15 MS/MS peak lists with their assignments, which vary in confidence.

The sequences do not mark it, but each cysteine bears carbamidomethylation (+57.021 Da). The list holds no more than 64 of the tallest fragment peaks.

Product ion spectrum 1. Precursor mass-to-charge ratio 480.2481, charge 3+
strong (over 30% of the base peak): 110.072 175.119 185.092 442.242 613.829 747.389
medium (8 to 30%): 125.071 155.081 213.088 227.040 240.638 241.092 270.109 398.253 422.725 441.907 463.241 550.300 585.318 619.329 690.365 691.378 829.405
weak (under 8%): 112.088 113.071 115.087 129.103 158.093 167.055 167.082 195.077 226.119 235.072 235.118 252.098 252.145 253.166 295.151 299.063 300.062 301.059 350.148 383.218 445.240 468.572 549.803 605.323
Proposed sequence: DPGALRPHDPAHR
Confidence in the match: 99%
Source protein: Extracellular serine/threonine protein kinase FAM20C (FAM20C, Q8IXL6); Protein's organism: Homo sapiens; Measured neutral mass: 1437.722 Da
Annotation: 175.119: y1, 383.218: y3, 240.638: y4^2, 829.405: y7, 549.803: y9^2, 585.318: y10^2, 613.829: y11^2, 441.907: y12^3, 213.088: b2, 270.109: b3, 422.725: b8^2, 158.093: y1-NH3, 295.151: y2-NH3, 463.241: y4-NH3, 605.323: y11-NH3^2, 195.077: b2-H2O, 252.098: b3-H2O, 690.365: b7-NH3, 185.092: a2, 155.081: PG internal, 226.119: PGA internal, 235.118: PH internal, 350.148: PHD internal, 398.253: GALR internal, 110.072: immonium H, 112.088: immonium R-NH3, 442.242: y12^3 13C

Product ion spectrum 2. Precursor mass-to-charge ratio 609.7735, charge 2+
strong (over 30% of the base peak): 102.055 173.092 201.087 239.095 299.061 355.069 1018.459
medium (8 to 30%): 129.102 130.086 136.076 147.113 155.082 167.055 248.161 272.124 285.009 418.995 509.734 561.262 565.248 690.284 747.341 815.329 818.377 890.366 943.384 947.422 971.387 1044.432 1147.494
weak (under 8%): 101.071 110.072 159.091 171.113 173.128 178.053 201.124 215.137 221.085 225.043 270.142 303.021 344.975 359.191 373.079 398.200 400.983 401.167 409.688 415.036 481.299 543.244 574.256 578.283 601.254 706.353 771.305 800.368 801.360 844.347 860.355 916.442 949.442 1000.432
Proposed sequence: no reliable match
Measured neutral mass: 1217.532 Da

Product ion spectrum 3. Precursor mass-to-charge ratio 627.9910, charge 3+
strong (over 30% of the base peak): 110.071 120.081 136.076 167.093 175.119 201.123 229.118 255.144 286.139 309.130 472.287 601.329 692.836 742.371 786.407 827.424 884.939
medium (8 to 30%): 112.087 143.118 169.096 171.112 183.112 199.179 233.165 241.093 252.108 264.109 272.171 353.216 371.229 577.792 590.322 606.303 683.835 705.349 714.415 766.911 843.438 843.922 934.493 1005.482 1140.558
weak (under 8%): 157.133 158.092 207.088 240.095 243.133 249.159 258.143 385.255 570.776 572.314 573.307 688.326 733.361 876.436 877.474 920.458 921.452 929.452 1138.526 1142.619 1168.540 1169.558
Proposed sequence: LDGLVETPTGYIESLPR and a sodium ion in place of a proton (+21.982 Da), position not fixed by the fragments
Confidence in the match: 90%
Source protein: Nucleosome assembly protein 1-like 1 (NAP1L1, P55209); Protein's organism: Homo sapiens; Measured neutral mass: 1880.951 Da
Annotation: 175.119: y1, 272.171: y2, 385.255: y3, 472.287: y4, 601.329: y5, 714.415: y6, 877.474: y7, 934.493: y8, 692.836: y12^2, 742.371: y13^2, 827.424: y15^2, 884.939: y16^2, 229.118: b2, 286.139: b3, 1005.482: b10, 1168.540: b11, 158.092: y1-NH3, 255.144: y2-NH3, 683.835: y12-H2O^2, 733.361: y13-H2O^2, 201.123: a2, 258.143: a3, 1140.558: a11, 143.118: GL-CO internal, 171.112: GL internal, 243.133: IE internal, 112.087: immonium R-NH3, 136.076: immonium Y

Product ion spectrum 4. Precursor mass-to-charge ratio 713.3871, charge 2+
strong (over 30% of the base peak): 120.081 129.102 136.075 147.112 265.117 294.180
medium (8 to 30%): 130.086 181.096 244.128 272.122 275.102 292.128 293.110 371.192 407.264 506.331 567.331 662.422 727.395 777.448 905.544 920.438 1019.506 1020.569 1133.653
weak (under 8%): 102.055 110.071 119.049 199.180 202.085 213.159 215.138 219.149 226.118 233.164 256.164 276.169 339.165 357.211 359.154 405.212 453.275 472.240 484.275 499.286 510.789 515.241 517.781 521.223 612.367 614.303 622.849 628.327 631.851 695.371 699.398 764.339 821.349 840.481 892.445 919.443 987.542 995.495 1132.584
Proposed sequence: YQ(deam)LDKDGVVLFK
Confidence in the match: 99%
Source protein: Protein disulfide-isomerase (P4HB, P07237); Protein's organism: Homo sapiens; Measured neutral mass: 1424.760 Da
Annotation: 147.112: y1, 294.180: y2, 407.264: y3, 506.331: y4, 662.422: y6, 777.448: y7, 905.544: y8, 453.275: y8^2, 1020.569: y9, 510.789: y9^2, 1133.653: y10, 567.331: y10^2, 631.851: y11^2, 293.110: b2, 521.223: b4, 764.339: b6, 920.438: b8, 1019.506: b9, 1132.584: b10, 129.102: y1-H2O, 130.086: y1-NH3, 276.169: y2-H2O, 622.849: y11-H2O^2, 275.102: b2-H2O, 265.117: a2, 213.159: VL internal, 244.128: DK internal, 256.164: GVV internal, 272.122: DGV internal, 357.211: LDK internal, 359.154: DKD internal, 371.192: DGVV internal, 472.240: LDKD internal, 120.081: immonium F, 136.075: immonium Y

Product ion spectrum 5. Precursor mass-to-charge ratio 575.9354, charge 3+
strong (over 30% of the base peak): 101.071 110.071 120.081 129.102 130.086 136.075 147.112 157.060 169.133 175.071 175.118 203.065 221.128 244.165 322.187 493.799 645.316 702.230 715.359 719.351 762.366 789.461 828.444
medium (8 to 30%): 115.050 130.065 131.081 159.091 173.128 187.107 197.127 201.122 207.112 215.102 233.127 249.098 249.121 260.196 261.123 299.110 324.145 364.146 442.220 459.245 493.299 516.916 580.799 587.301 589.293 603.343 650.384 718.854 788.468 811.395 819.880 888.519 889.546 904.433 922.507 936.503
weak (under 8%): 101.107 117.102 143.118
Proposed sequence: SDSFENPVLQQHFR with a sodium ion in place of a proton (+21.982 Da) (unlocalised)
Confidence in the match: 90%
Source protein: X-ray repair cross-complementing protein 6 (XRCC6, P12956); Protein's organism: Homo sapiens; Measured neutral mass: 1724.784 Da
Annotation: 175.118: y1, 322.187: y2, 459.245: y3, 587.301: y4, 715.359: y5, 828.444: y6, 645.316: y10^2, 718.854: y11^2, 762.366: y12^2, 819.880: y13^2, 203.065: b2, 702.230: b6, 442.220: y3-NH3, 175.071: a2, 169.133: PV-CO internal, 197.127: PV internal, 101.071: immonium Q, 110.071: immonium H, 120.081: immonium F

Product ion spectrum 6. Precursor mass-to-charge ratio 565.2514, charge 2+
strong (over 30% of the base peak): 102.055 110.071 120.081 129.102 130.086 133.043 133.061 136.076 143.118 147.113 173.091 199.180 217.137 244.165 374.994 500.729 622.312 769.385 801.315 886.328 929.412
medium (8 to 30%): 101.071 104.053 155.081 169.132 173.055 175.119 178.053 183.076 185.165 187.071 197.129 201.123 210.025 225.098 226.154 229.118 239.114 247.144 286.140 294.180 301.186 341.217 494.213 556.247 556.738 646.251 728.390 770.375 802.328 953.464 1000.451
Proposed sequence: EACFAVEGPK and a sodium ion in place of a proton (+21.982 Da), position not fixed by the fragments
Confidence in the match: 90%
Source protein: Albumin (ALB, P02769); Protein's organism: Bos taurus; Measured neutral mass: 1128.488 Da
Annotation: 147.113: y1, 244.165: y2, 301.186: y3, 622.312: y6, 769.385: y7, 929.412: y8, 1000.451: y9, 500.729: y9^2, 886.328: b8, 129.102: y1-H2O, 130.086: y1-NH3, 226.154: y2-H2O, 183.076: b2-H2O, 102.055: a1, 173.091: a2, 556.247: parent-H2O^2, 556.738: parent-NH3^2, 155.081: GP internal, 120.081: immonium F, 133.043: immonium C(cam)

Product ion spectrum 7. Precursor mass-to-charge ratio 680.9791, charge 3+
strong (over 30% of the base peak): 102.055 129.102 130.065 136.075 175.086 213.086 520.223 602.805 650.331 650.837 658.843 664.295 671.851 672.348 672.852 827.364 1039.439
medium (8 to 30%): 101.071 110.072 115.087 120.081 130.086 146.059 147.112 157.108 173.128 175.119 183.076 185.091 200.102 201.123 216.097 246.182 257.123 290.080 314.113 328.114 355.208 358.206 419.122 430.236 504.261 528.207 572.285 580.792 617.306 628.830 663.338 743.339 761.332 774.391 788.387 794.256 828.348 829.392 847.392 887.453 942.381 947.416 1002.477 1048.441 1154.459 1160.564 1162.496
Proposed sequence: KKAEW(ox)EVDPDYCEEVK
Confidence in the match: 65%
Measured neutral mass: 2039.915 Da
Annotation: 147.112: y1, 246.182: y2, 504.261: y4, 664.295: y5, 827.364: y6, 942.381: y7, 1039.439: y8, 520.223: y8^2, 1154.459: y9, 129.102: b2^2, 788.387: b6, 887.453: b7, 1002.477: b8, 130.086: y1-NH3, 328.114: DPD internal, 419.122: CEE internal, 102.055: immonium E, 136.075: immonium Y

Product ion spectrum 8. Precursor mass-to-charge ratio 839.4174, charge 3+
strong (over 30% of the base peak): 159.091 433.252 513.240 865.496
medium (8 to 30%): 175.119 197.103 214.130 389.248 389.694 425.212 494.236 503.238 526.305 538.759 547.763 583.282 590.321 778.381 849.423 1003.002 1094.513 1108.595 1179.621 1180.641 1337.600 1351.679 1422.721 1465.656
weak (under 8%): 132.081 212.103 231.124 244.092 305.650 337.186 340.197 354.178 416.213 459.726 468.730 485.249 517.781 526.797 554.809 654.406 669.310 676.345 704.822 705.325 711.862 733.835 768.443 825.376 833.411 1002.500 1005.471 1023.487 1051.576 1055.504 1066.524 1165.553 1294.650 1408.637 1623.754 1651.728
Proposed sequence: GRP(ox)GEPPAASSAAGDAGWPNKHTLR
Confidence in the match: 70%
Measured neutral mass: 2515.230 Da
Annotation: 175.119: y1, 389.248: y3, 526.305: y4, 654.406: y5, 768.443: y6, 865.496: y7, 433.252: y7^2, 1051.576: y8, 1108.595: y9, 554.809: y9^2, 1179.621: y10, 590.321: y10^2, 1294.650: y11, 1351.679: y12, 676.345: y12^2, 1422.721: y13, 711.862: y13^2, 1002.500: y20^2, 214.130: b2, 513.240: b5, 305.650: b6^2, 354.178: b7^2, 778.381: b8, 389.694: b8^2, 849.423: b9, 425.212: b9^2, 468.730: b10^2, 1023.487: b11, 1094.513: b12, 547.763: b12^2, 1165.553: b13, 583.282: b13^2, 1337.600: b15, 669.310: b15^2, 1408.637: b16, 704.822: b16^2, 1465.656: b17, 1651.728: b18, 517.781: y8-NH3^2, 197.103: b2-NH3, 416.213: b9-H2O^2, 459.726: b10-H2O^2, 1005.471: b11-H2O, 503.238: b11-H2O^2, 538.759: b12-H2O^2, 1055.504: b22-H2O^2, 1066.524: a12, 1623.754: a18, 833.411: parent-H2O^3, 212.103: PN internal, 244.092: AGD internal, 337.186: PPAA internal, 340.197: PNK internal, 159.091: immonium W, 705.325: b16^2 13C, 1003.002: y20^2 13C

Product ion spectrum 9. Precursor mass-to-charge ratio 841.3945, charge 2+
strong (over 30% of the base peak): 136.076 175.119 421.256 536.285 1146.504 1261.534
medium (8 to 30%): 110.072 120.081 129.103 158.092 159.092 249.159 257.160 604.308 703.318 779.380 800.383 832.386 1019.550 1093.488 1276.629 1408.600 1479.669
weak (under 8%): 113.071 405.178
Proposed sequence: not identified
Measured neutral mass: 1680.774 Da

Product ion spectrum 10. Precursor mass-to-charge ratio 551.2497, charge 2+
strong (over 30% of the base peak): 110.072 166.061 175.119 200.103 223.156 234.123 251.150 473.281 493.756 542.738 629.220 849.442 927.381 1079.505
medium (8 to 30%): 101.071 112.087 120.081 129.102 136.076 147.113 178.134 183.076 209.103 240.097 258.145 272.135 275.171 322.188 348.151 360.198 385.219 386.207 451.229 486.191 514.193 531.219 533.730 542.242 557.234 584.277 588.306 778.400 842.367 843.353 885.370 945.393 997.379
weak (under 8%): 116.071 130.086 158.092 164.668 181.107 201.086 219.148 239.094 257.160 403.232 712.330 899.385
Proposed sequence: AQYEDIANR + a sodium ion in place of a proton (+21.982 Da) (site open)
Confidence in the match: 90%
Measured neutral mass: 1100.485 Da
Annotation: 175.119: y1, 360.198: y3, 473.281: y4, 588.306: y5, 200.103: b2, 514.193: b4, 629.220: b5, 927.381: b8, 158.092: y1-NH3, 272.135: y2-NH3, 885.370: y7-NH3, 183.076: b2-NH3, 899.385: a8, 542.242: parent-H2O^2, 542.738: parent-NH3^2, 101.071: immonium Q, 112.087: immonium R-NH3, 136.076: immonium Y

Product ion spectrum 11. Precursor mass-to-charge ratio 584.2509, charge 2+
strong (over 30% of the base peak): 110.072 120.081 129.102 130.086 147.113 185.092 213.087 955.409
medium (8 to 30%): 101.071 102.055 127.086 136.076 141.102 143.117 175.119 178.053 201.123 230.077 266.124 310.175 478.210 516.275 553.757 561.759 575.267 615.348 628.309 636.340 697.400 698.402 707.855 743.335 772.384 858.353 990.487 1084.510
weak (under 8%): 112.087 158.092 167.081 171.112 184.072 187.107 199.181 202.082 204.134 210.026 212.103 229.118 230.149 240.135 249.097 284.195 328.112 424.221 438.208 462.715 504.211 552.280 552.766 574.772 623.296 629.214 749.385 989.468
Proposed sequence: PDPDDGFNYK
Confidence in the match: 99%
Source protein: Calumenin (CALU, O43852); Protein's organism: Homo sapiens; Measured neutral mass: 1166.487 Da
Annotation: 147.113: y1, 310.175: y2, 424.221: y3, 628.309: y5, 743.335: y6, 955.409: y8, 478.210: y8^2, 213.087: b2, 129.102: y1-H2O, 130.086: y1-NH3, 185.092: a2, 328.112: DPD internal, 120.081: immonium F, 136.076: immonium Y

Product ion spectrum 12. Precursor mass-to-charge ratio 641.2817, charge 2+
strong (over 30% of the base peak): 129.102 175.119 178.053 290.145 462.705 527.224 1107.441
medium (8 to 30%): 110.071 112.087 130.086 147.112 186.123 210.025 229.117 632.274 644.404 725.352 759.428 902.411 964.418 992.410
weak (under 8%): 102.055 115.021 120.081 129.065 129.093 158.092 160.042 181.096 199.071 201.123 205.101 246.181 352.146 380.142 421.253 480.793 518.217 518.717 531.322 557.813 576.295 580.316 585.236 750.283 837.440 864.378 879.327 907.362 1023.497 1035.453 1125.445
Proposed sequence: not identified
Measured neutral mass: 1280.549 Da

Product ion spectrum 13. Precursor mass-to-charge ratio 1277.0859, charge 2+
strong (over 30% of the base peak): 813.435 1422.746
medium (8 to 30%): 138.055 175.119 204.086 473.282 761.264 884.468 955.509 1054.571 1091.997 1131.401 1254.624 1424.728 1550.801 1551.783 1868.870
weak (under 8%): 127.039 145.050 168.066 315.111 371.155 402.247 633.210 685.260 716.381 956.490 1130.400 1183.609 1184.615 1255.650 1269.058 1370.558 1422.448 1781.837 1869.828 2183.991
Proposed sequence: PSGEPGCSCAQPAAEVAAPGWAQVR
Confidence in the match: 99%
Source protein: Extracellular serine/threonine protein kinase FAM20C (FAM20C, Q8IXL6); Protein's organism: Homo sapiens; Measured neutral mass: 2552.157 Da
Annotation: 175.119: y1, 402.247: y3, 473.282: y4, 716.381: y6, 813.435: y7, 884.468: y8, 955.509: y9, 1054.571: y10, 1183.609: y11, 1422.746: y14, 1550.801: y15, 1868.870: y18, 1091.997: y21^2, 371.155: b4, 685.260: b7, 1131.401: b11, 1370.558: b14, 315.111: PGC internal, 633.210: PGCSCA internal, 1184.615: y11 13C

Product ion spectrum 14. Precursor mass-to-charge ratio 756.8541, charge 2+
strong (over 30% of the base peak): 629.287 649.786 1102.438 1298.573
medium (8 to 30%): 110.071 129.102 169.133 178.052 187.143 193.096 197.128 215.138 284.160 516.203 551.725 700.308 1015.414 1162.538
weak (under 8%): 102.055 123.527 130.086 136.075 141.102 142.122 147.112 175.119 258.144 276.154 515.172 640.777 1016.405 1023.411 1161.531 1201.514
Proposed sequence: LTPVSPESSSTEEK + a sodium ion in place of a proton (+21.982 Da) (site open)
Confidence in the match: 90%
Source protein: Sequestosome-1 (SQSTM1, Q13501); Protein's organism: Homo sapiens; Measured neutral mass: 1511.694 Da
Annotation: 147.112: y1, 276.154: y2, 1015.414: y9, 1102.438: y10, 551.725: y10^2, 1201.514: y11, 1298.573: y12, 649.786: y12^2, 700.308: y13^2, 215.138: b2, 129.102: y1-H2O, 130.086: y1-NH3, 258.144: y2-H2O, 640.777: y12-H2O^2, 197.128: b2-H2O, 187.143: a2, 284.160: PVS internal, 102.055: immonium E

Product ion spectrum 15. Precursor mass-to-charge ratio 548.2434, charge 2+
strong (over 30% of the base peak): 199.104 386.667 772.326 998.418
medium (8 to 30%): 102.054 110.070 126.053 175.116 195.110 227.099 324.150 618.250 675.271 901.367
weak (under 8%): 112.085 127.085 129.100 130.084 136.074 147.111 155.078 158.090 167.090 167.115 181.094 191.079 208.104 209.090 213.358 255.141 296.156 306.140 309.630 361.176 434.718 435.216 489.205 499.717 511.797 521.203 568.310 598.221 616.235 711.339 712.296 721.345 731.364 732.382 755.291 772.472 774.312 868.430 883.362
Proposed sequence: PPEPGPCGER
Confidence in the match: 90%
Source protein: Serine protease 56 (PRSS56, P0CW18); Protein's organism: Homo sapiens; Measured neutral mass: 1094.472 Da
Annotation: 175.116: y1, 361.176: y3, 521.203: y4, 618.250: y5, 309.630: y5^2, 675.271: y6, 772.326: y7, 386.667: y7^2, 901.367: y8, 998.418: y9, 499.717: y9^2, 195.110: b2, 324.150: b3, 158.090: y1-NH3, 883.362: y8-H2O, 306.140: b3-H2O, 774.312: b8-H2O, 167.115: a2, 296.156: a3, 127.085: PG-CO internal, 155.078: PG internal, 199.104: PE-CO internal, 209.090: PE-H2O internal, 227.099: PE internal, 598.221: PGPCGE internal, 102.054: immonium E, 112.085: immonium R-NH3

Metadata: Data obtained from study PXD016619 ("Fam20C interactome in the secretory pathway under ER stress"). The biological source of the sample is Homo sapiens. Sample conditions: strain: HepG2; material: cells; genotype: FLAG-tagged Fam20C overexpression; extract: anti-FLAG immunoprecipitation, in-gel digest. Peptides were generated by digestion with trypsin. MS instrument: Q Exactive | fragmentation: HCD.